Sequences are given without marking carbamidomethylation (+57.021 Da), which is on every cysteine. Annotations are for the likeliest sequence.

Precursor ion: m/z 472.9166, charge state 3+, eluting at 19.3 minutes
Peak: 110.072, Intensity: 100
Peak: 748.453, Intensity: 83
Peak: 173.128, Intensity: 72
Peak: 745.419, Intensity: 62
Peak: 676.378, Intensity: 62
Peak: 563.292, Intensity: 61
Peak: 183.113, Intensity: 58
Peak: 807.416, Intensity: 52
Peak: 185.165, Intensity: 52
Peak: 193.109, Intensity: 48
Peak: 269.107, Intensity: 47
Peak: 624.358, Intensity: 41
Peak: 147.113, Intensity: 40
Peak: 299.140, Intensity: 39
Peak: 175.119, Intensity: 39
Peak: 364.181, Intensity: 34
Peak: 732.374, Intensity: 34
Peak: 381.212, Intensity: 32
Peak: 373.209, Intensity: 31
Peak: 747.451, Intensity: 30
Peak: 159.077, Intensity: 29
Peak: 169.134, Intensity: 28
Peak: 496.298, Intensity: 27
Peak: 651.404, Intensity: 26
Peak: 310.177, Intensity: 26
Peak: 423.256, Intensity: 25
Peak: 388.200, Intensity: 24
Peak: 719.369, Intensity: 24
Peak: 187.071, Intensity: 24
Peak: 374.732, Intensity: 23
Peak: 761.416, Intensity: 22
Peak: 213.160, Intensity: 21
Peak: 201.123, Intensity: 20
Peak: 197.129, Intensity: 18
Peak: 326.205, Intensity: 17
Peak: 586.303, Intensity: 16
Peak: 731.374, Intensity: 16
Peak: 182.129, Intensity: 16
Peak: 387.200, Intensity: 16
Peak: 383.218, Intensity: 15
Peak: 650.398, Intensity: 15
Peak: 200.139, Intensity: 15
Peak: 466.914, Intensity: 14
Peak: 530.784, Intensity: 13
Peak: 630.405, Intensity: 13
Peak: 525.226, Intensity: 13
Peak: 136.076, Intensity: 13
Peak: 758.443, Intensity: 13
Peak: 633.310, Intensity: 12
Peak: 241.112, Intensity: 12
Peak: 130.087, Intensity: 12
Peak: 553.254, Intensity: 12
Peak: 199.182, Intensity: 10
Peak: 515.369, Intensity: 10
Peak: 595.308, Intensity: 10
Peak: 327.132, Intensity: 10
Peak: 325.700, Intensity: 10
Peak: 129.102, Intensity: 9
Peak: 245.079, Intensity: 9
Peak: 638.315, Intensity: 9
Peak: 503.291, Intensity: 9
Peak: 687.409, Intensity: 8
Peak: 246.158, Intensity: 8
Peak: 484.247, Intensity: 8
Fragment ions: 175.119 = y(1) +R, 246.158 = y(2) +A, 383.218 = y(3) +H, 496.298 = y(4) +L, 624.358 = y(5) +Q, 761.416 = y(6) +H, 381.212 = y(6) 2+, 530.784 = y(9) 2+ +DAL, 595.308 = y(10) 2+ +E, 586.303 = b(10) 2+, 525.226 = b(5)-H2O, 638.315 = b(6)-H2O, 200.139 = a(2), 466.914 = prec-H2O 3+, 110.072 = H immonium
Match: QVEDALHQLHAR
How sure: 99%
Alternative assignments: none in contention
Modifications: none; Calculated monoisotopic mass: 1415.7270 Da; Precursor mass error: +0.7 ppm; Explained intensity: 22%; Bonds covered: 8 of 11; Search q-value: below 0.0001; From protein: 26S proteasome non-ATPase regulatory subunit 9 (PSMD9, Q3SZ19); Location: 92-103; Protein's organism: Bos taurus; Neutral mass: 1415.728 Da; Stretches of unproven order: Q1-V2, D4-L6

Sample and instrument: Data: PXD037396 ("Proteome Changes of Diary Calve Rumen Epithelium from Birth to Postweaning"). Taxonomy: Bos taurus. Experimental condition: strain: Holstein; material: rumen epithelium. Enzyme: trypsin. Acquisition: HCD on Q Exactive HF.